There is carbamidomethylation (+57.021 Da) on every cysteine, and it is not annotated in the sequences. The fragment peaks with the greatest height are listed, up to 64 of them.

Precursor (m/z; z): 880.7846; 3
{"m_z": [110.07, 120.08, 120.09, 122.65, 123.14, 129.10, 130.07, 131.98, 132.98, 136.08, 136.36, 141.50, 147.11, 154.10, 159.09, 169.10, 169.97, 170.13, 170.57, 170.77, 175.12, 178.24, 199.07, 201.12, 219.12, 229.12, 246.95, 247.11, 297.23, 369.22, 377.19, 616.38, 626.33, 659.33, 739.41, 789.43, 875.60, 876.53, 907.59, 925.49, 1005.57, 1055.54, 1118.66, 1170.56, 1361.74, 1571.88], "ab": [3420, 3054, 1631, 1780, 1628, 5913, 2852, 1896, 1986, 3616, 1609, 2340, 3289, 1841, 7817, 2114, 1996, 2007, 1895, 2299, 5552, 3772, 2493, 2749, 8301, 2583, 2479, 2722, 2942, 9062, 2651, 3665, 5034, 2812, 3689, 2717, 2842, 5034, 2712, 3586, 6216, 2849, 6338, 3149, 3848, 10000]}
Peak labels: 175.12: y1 +R; 616.38: y5; 876.53: y7 +FI; 1005.57: y8 +E; 1118.66: y9 +I; 1361.74: y11 +NE; 1571.88: y13 +PI; 247.11: b2 +M(ox)V; 219.12: a2; 120.08: imm. F; 159.09: imm. W
Match: M(ox)VWDFATTTPINEIEFILEAKR
Confidence: very likely, 90%
Elemental formula: C121H186N28O36S | Monoisotopic mass: 2639.3305 Da | Share of listed intensity explained: 38% | Observed mass: 2639.332 Da | Order not fixed by the main ion series: M1-V2, W3-T9, P10-I11, N12-E13, F16-I17, L18-K21

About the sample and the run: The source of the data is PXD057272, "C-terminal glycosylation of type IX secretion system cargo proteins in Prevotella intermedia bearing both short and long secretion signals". Source organism: Prevotella intermedia ATCC 25611 = DSM 20706. The sample: strain: ATCC 25611; medium: brain-heart infusion and tryptic soy broth with hemin, vitamin K and cysteine; time: 24 h growth. The proteins had been digested by trypsin. Recorded on Orbitrap Fusion Lumos.